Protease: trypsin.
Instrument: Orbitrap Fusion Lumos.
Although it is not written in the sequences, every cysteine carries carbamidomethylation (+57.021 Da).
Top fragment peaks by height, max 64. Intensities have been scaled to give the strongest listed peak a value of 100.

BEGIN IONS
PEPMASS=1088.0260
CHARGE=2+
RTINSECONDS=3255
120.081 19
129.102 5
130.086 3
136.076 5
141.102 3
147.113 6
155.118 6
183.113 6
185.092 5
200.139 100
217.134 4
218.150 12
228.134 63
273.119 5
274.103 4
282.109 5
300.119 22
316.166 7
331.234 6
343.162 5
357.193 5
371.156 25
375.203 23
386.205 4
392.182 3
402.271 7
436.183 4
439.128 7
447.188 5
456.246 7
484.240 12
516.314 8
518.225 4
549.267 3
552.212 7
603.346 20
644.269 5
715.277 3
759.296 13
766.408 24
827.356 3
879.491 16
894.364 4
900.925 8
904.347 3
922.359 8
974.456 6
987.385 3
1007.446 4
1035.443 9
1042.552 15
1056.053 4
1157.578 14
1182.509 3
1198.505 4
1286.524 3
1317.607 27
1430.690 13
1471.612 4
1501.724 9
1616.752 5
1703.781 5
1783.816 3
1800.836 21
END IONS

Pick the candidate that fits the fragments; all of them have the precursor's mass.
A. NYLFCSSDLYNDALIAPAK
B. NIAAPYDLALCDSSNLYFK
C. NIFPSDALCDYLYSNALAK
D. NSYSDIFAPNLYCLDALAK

The answer is C. How many b and y ions match? 3 for A, 6 for B, 20 for C and 5 for D.

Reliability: 0.99
Ions assigned: 120.081 imm(F), 129.102 y1-H2O, 130.086 y1-NH3, 136.076 imm(Y), 147.113 y1, 185.092 internal-PS, 200.139 a2, 218.150 y2, 228.134 b2, 273.119 internal-SNA, 274.103 internal-SDA, 282.109 internal-PSD-H2O, 300.119 internal-PSD, 331.234 y3, 357.193 b3-H2O, 371.156 internal-PSDA, 375.203 b3, 386.205 internal-SNAL, 392.182 internal-DYL, 402.271 y4, 436.183 internal-YSNA, 439.128 internal-CDY, 447.188 internal-FPSD, 484.240 internal-PSDAL, 516.314 y5, 552.212 internal-LCDY, 603.346 y6, 644.269 internal-PSDALC, 766.408 y7, 879.491 y8, 900.925 y16^2, 974.456 y17^2, 1042.552 y9, 1157.578 y10, 1317.607 y11, 1430.690 y12, 1501.724 y13, 1616.752 y14, 1703.781 y15, 1783.816 y16-NH3, 1800.836 y16